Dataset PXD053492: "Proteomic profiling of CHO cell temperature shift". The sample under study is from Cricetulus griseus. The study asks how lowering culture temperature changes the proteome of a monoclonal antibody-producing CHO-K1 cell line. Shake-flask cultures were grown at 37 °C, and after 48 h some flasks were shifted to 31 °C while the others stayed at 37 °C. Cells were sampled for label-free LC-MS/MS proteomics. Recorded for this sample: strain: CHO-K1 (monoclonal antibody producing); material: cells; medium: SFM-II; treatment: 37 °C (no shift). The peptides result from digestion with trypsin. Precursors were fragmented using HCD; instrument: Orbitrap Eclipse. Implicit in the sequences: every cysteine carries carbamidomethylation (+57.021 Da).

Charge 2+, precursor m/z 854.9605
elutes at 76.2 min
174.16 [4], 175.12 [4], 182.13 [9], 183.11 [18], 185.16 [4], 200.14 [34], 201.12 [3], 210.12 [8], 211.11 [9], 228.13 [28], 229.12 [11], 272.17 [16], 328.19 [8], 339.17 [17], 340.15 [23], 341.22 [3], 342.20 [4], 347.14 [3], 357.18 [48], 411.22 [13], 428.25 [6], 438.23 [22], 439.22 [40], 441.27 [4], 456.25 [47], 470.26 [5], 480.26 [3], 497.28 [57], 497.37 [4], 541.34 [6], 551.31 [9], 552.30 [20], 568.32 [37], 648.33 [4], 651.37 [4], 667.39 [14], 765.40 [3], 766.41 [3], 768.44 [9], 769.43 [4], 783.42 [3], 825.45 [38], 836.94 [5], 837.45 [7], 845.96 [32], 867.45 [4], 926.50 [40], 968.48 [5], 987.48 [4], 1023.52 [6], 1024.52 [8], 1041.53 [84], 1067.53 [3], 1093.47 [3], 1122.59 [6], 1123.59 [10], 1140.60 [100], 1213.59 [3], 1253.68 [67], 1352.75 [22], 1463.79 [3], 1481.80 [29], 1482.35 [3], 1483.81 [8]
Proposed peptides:
1. QVEVIVDTGTVAPGAPR - 99%
Modifications: none; Elemental formula: C74H125N21O25; Cleavages seen: 13 of 16; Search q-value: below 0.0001; Precursor neutral mass: 1707.906 Da; Residues the ladder does not order: Q1-V2, P13-A15
Marked peaks: 175.12 = y1+ | 183.11 = int(TV-H2O) | 200.14 = a2+ | 201.12 = int(TV) | 210.12 = b2-H2O+ | 211.11 = b2-NH3+ | 228.13 = b2+ | 229.12 = int(VE) | 272.17 = y2+ | 328.19 = int(VEV) | 339.17 = b3-H2O+ | 340.15 = b3-NH3+ | 357.18 = b3+ | 428.25 = a4+ | 438.23 = b4-H2O+ | 439.22 = b4-NH3+ | 456.25 = b4+ | 480.26 = y5-NH3+ | 497.28 = y5+ | 551.31 = b5-H2O+ | 552.30 = b5-NH3+ | 568.32 = y6+ | 651.37 = b6-NH3+ | 667.39 = y7+ | 768.44 = y8+ | 783.42 = b7+ | 825.45 = y9+ | 845.96 = prec-H2O++ | 867.45 = b8-NH3+ | 926.50 = y10+ | 1023.52 = y11-H2O+ | 1024.52 = b10-H2O+ | 1041.53 = y11+ | 1122.59 = y12-H2O+ | 1123.59 = b11-H2O+ | 1140.60 = y12+ | 1253.68 = y13+ | 1352.75 = y14+ | 1463.79 = y15-H2O+ | 1481.80 = y15+